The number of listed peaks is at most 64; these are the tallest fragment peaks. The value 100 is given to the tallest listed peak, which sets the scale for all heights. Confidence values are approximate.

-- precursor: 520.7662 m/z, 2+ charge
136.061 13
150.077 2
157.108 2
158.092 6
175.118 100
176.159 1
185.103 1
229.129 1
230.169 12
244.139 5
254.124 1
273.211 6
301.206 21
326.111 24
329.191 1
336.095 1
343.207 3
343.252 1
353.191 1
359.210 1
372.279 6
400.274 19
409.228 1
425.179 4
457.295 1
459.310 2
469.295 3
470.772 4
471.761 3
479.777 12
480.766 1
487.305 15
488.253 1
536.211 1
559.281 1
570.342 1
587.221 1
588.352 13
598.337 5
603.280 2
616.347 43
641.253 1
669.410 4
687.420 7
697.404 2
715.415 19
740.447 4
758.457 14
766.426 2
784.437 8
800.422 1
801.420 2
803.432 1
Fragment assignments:
175.12 y1
326.11 y2
425.18 y3
641.25 y5
301.21 b1
400.27 b2
487.31 b3
616.35 b4
715.42 b5
157.11 y1-H2O
158.09 y1-NH3
536.21 y4-H2O
469.30 b3-H2O
598.34 b4-H2O
697.40 b5-H2O
273.21 a1
372.28 a2
459.31 a3
588.35 a4
687.42 a5
230.17 tag ion
Best match: (+229.16)-AVSEVC(+47.98)R 0.90
Modified residues: a TMT 6/10/11-plex tag on the N-terminus and trioxidation on C6
Molecular formula: C38[13C]4H74N11[15N]O16S
Monoisotopic mass: 1039.5171 Da
Error: +0.7 ppm
Matched intensity: 76%
Backbone bonds with an ion: 6 of 6
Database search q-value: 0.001
From protein: RNA-binding protein RO60 (RO60, P10155)
Observed mass: 1039.518 Da

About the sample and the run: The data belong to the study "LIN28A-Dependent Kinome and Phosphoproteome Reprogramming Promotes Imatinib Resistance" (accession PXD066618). Sampled organism(s): Homo sapiens. SP3 cleanup, LysC/trypsin digestion, TMT-11plex labelling with pervanadate-treated pTyr booster channel; SH2-superbinder pTyr enrichment then Ti4+-IMAC pSer/pThr enrichment; high-pH reversed-phase fractionation; nanoLC C18 on a Q Exactive Plus in DDA mode. Conditions of this sample: material: cells; medium: IMDM with GlutaMAX and 10% fetal bovine serum; extract: pSer/pThr phosphopeptides (Ti4+-IMAC). The proteins had been digested by trypsin. MS instrument: Q Exactive Plus | fragmentation: HCD.